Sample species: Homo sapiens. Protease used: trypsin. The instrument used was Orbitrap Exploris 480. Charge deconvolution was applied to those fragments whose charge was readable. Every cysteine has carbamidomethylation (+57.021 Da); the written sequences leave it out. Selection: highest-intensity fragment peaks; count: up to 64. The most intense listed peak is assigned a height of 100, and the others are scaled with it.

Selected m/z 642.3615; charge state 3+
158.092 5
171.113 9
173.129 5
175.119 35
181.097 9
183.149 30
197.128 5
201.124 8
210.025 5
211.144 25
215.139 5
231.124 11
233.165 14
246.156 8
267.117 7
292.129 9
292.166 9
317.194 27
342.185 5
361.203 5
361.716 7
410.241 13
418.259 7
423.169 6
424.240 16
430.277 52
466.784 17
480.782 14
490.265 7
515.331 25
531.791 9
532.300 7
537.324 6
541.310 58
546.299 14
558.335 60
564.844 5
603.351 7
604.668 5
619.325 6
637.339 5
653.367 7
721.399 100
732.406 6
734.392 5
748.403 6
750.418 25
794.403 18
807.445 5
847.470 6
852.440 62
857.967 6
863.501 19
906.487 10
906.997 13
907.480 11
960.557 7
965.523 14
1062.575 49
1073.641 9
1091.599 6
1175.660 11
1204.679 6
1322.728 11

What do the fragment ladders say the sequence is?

For precursor m/z 642.3615 and charge 3+: neutral mass 1924.063 Da.

Here is the y series, read from the C-terminus and starting from water plus a proton (19.018):
y1 175.119: +156.101 = R
y2 246.156: +71.037 = A
y3 317.194: +71.038 = A
y4 430.277: +113.083 = L/I
y5 558.335: +128.058 = Q
y6 721.399: +163.064 = Y
y7 852.440: +131.041 = M
y8 965.523: +113.083 = L/I
y9 1062.575: +97.052 = P
y10 1175.660: +113.085 = L/I
y11 1322.728: +147.068 = F
Delta (MH+ - last y): 602.34 = an unread stretch

b series, reading in from the N-terminus, initial value a proton (1.007):
b2 211.144: +210.137 = a gap that may be L/I + P (this step gives no order)
b 603.351: +392.207 = an unread stretch
b 750.418: +147.067 = F
b 863.501: +113.083 = L/I
b 960.557: +97.056 = P
b 1073.641: +113.084 = L/I
b 1204.679: +131.038 = M

Putting the steps together: {210.137}{392.207}FLPLMYQLAAR. This is not a full sequence. Any L could be I.

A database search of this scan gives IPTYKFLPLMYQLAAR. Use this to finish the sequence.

The gap of 210.137 is IP, calculated 210.137.
The gap of 392.207 is TYK, calculated 392.206.
The peptide's calculated mass is 1924.064 Da.

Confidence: very strong
Fragment assignments:
- y1-NH3+, 158.09
- y1+, 175.12
- a2+, 183.15
- b2+, 211.14
- y2+, 246.16
- internal YQ, 292.13
- internal YK, 292.17
- y3+, 317.19
- internal PLM, 342.19
- y6++, 361.20
- internal MYQ, 423.17
- y4+, 430.28
- b8++, 480.78
- internal PTYK, 490.27
- y9++, 531.79
- b9++, 537.32
- y5-NH3+, 541.31
- y5+, 558.34
- b5+, 603.35
- y15+++, 604.67
- y6+, 721.40
- b6-H2O+, 732.41
- b12++, 748.40
- b6+, 750.42
- y13++, 807.45
- y7+, 852.44
- y14++, 857.97
- b7+, 863.50
- b8+, 960.56
- y8+, 965.52
- y9+, 1062.58
- b9+, 1073.64
- y10+, 1175.66
- b10+, 1204.68
- y11+, 1322.73